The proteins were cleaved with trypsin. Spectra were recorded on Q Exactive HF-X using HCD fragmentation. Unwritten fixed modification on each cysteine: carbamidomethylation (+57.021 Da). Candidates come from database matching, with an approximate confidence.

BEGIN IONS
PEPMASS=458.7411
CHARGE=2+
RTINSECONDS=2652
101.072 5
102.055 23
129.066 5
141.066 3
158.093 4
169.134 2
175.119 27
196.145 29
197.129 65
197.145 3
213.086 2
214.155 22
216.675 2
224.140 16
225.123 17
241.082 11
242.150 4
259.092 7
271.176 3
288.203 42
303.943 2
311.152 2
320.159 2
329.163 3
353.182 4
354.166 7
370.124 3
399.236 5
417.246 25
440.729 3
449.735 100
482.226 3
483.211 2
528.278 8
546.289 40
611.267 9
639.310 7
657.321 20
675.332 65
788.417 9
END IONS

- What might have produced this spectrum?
  QLEEELR
Confidence: high, 99%

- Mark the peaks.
  175.12 [y1] | 288.20 [y2] | 417.25 [y3] | 546.29 [y4] | 675.33 [y5] | 788.42 [y6] | 242.15 [b2] | 158.09 [y1-NH3] | 271.18 [y2-NH3] | 399.24 [y3-H2O] | 528.28 [y4-H2O] | 657.32 [y5-H2O] | 329.16 [y5-H2O^2] | 224.14 [b2-H2O] | 225.12 [b2-NH3] | 353.18 [b3-H2O] | 354.17 [b3-NH3] | 482.23 [b4-H2O] | 483.21 [b4-NH3] | 611.27 [b5-H2O] | 101.07 [a1] | 214.16 [a2] | 449.74 [precursor-H2O^2] | 241.08 [int. EE-H2O] | 259.09 [int. EE] | 102.06 [Imm-E]